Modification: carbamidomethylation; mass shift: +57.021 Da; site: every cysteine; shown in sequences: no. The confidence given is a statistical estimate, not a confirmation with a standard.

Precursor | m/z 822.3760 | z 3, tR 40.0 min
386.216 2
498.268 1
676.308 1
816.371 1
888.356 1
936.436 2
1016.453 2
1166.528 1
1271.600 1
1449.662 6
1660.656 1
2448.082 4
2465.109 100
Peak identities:
p: 2465.109
y11: 1449.662
b10: 1016.453
y3: 386.216
y7: 936.436
b9: 888.356
p-18^3: 816.371
y9: 1166.528
Ranking:
  RSDCPAGSGKPWTECNYLPNR (0.90)
PTMs: only the fixed ones | Molecular formula: C103H157N33O34S2 | Calculated mass: 2464.1012 Da | Bonds covered: 5 of 20 | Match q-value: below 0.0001 | Source protein: Kininogen 1 (kng1, A0A8C9YWN3) | Location: 104-124 | Precursor neutral mass: 2464.106 Da

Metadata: Enzyme used for proteolysis: trypsin. Source instrument: timsTOF Pro.